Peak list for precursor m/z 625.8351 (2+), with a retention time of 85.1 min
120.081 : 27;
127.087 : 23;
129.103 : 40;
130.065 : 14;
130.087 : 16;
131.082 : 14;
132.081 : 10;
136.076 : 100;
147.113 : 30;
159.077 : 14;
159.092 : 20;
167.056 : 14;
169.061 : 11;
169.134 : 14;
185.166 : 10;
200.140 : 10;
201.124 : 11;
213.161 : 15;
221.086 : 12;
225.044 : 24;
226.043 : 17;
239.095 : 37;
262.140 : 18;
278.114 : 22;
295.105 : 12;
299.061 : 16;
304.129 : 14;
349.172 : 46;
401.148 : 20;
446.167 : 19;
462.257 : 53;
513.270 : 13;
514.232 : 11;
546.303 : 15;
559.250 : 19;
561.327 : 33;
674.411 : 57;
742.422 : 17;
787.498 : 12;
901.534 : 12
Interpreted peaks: 129.103 [y1-H2O] | 130.087 [y1-NH3] | 136.076 [immonium Y] | 147.113 [y1] | 159.077 [a2] | 169.061 [b2-H2O] | 185.166 [internal-LV-CO] | 201.124 [internal-LS] | 213.161 [internal-LV] | 262.140 [y2] | 278.114 [internal-YN] | 349.172 [y3] | 446.167 [b4-H2O] | 462.257 [y4] | 559.250 [b5-H2O] | 561.327 [y5] | 674.411 [y6] | 787.498 [y7] | 901.534 [y8]
Assignment: EGYNILVLSDK (prob. 99%)
Mods: none; Molecular formula: C56H91N13O19; Precursor mass error: +0.2 ppm; Explained intensity: 60%; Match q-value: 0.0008; Stretches of unproven order: E1-Y3

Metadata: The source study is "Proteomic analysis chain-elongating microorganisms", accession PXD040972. Conditions of this sample: organism: Clostridium kluyveri-dominated enrichment culture; material: cell pellet; medium: mineral medium. The protein sample was treated with trypsin for digestion. Instrument used: Q Exactive. Fragmentation used: HCD.